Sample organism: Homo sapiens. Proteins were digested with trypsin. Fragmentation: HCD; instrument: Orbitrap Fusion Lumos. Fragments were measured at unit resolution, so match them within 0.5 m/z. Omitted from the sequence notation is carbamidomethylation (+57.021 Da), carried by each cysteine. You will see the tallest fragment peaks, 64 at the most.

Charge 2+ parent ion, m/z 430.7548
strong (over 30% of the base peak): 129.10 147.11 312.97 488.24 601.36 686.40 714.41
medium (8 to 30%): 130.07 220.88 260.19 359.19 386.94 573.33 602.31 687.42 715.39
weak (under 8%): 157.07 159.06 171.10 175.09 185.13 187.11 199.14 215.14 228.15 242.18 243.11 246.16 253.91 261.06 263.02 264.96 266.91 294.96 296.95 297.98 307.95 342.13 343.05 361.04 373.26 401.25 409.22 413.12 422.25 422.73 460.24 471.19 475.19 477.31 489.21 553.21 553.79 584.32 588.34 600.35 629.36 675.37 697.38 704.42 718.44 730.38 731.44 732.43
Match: RAMELLK - highly likely, 90%
Chemical formula: C37H69N11O10S
Monoisotopic mass: 859.4950 Da
Error: +0.1 ppm
Share of listed intensity explained: 57%
Residues the ladder does not order: none
Peak annotations:
147.11: y1
260.19: y2
373.26: y3
704.42: y6
228.15: b2
359.19: b3
488.24: b4
601.36: b5
714.41: b6
242.18: y2-H2O
342.13: b3-NH3
471.19: b4-NH3
584.32: b5-NH3
697.38: b6-NH3
129.10: a1
573.33: a5
489.21: b4 M+1
602.31: b5 M+1
715.39: b6 M+1